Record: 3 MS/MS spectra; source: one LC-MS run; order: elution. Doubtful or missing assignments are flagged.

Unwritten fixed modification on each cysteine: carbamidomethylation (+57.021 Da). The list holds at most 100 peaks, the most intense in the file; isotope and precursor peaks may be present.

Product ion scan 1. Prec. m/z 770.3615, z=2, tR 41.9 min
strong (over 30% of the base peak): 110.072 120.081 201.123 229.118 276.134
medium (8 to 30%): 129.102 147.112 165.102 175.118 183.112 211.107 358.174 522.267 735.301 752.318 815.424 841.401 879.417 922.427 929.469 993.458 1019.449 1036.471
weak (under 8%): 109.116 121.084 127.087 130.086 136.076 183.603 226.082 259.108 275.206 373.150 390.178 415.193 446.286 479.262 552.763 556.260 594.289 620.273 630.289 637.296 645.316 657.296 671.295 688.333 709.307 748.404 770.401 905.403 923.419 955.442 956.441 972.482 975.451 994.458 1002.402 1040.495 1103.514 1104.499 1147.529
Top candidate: EVFQNGLDDGM(ox)K(carb)K
Est. probability: 0.35
Marked peaks:
ion	m/z
imm(F)	120.081
imm(F) M+1	121.084
y1-18	129.102
y1-17	130.086
y1	147.112
a2	201.123
b2-18	211.107
b2	229.118
int. FQ	276.134
b3-18	358.174
int. FQN	390.178
y4	522.267
y5-17	620.273
y5	637.296
b6-18	657.296
y6-17	735.301
y6	752.318
y8-17	905.403
y8	922.427
y9-17	1019.449
y9	1036.471

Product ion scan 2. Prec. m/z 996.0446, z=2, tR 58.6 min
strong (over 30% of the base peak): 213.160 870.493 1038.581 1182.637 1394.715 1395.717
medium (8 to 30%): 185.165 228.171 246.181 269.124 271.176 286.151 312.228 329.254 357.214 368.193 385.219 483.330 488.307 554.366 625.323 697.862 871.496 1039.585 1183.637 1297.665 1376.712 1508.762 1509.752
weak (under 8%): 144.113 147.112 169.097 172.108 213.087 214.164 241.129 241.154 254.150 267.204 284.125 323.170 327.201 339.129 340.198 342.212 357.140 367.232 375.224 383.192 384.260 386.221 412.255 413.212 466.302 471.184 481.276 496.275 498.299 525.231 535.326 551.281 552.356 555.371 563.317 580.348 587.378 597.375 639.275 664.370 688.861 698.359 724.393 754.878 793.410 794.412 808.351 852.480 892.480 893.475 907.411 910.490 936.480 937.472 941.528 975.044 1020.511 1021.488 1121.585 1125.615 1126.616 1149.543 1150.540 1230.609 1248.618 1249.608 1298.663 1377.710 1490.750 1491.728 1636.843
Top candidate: VIVK(carb)NPDGSPAPGEVIEVK
Est. probability: 0.90
Error: +0.6 ppm | Bonds covered: 15 of 18 | Order not shown by the fragments: V1-I2, P12-E14
Marked peaks:
ion	m/z
y1	147.112
int. PA	169.097
a2	185.165
int. PD	213.087
b2	213.160
b2 M+1	214.164
y2-18	228.171
y2	246.181
int. VK(carb)	271.176
int. PGE	284.125
int. K(carb)N	286.151
b3	312.228
int. PAPG	323.170
int. PDGS	357.140
y3-18	357.214
y3	375.224
int. PGEV	383.192
int. IVK(carb)	384.260
int. VK(carb)N	385.219
int. VK(carb)N M+1	386.221
b4-17	466.302
b4	483.330
y4	488.307
int. PGEVI	496.275
int. PDGSPA	525.231
int. PAPGEV	551.281
y11^2	563.317
b5-17	580.348
y5	587.378
b5	597.375
int. PGEVIE	625.323
y14-18^2	688.861
y14^2	697.862
y14^2 M+1	698.359
y15^2	754.878
y8-18	852.480
y8	870.493
y8 M+1	871.496
b9-17	936.480
y9	941.528
y10	1038.581
y10 M+1	1039.585
b11	1121.585
y11	1125.615
y11 M+1	1126.616
y12	1182.637
y12 M+1	1183.637
y13	1297.665
y13 M+1	1298.663
y14-18	1376.712
y14-18 M+1	1377.710
y14	1394.715
y14 M+1	1395.717
y15-18	1490.750
y15-17	1491.728
y15	1508.762

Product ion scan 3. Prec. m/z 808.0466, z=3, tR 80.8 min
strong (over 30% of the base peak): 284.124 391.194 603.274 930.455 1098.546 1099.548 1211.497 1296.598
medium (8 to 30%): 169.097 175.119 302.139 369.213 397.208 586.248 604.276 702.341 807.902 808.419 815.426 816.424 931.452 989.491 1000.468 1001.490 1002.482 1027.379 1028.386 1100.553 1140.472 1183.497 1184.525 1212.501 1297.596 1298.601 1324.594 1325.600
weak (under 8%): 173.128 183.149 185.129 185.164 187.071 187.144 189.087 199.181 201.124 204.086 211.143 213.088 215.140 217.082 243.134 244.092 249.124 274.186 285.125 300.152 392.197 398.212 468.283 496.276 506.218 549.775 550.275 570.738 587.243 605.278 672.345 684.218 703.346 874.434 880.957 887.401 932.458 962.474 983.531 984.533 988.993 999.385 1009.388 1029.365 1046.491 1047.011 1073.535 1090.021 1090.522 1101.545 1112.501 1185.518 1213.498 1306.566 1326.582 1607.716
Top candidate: GGESDSETIELALPADLVPDSER + a sodium ion in place of a proton (+21.982 Da) (site open)
Est. probability: 0.90
Marked peaks:
ion	m/z
int. PA	169.097
y1	175.119
int. LP-28	183.149
int. LA	185.129
int. GE	187.071
int. TI-28	187.144
int. ES-28	189.087
int. LP	211.143
int. PD	213.088
int. TI	215.140
int. ES	217.082
b3	244.092
int. PAD	284.124
int. PAD M+1	285.125
y5^2	302.139
y3	391.194
y3 M+1	392.197
int. LPAD	397.208
int. LPAD M+1	398.212
int. PADLV	496.276
y4	506.218
y10^2	549.775
y10^2 M+1	550.275
y5-17	586.248
y5	603.274
y5 M+1	604.276
y5 M+2	605.278
y6	702.341
y6 M+1	703.346
y7	815.426
y7 M+1	816.424
y16^2	880.957
y8	930.455
y8 M+1	931.452
y8 M+2	932.458
y18^2	988.993
y18^2 M+1	989.491
a10	999.385
y9	1001.490
b10	1027.379
b10 M+1	1028.386
y20^2	1090.021
y20^2 M+1	1090.522
y10	1098.546
y10 M+1	1099.548
y10 M+2	1100.553
b11	1140.472
b12	1211.497
b12 M+1	1212.501
b12 M+2	1213.498
a13	1296.598
a13 M+1	1297.596
a13 M+2	1298.601
b13-18	1306.566
b13	1324.594
b13 M+1	1325.600
b16	1607.716

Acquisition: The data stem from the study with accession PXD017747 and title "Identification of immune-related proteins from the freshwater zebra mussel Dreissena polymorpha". Organism: Dreissena polymorpha. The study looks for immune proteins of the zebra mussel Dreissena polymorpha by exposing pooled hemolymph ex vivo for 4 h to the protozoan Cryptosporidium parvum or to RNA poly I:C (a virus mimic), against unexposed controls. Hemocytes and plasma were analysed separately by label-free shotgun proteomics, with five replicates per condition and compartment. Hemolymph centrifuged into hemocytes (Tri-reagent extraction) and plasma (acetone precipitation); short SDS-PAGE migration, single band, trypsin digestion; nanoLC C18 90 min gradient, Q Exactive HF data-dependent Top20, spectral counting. The proteins were cleaved with trypsin. Recorded on Q Exactive HF.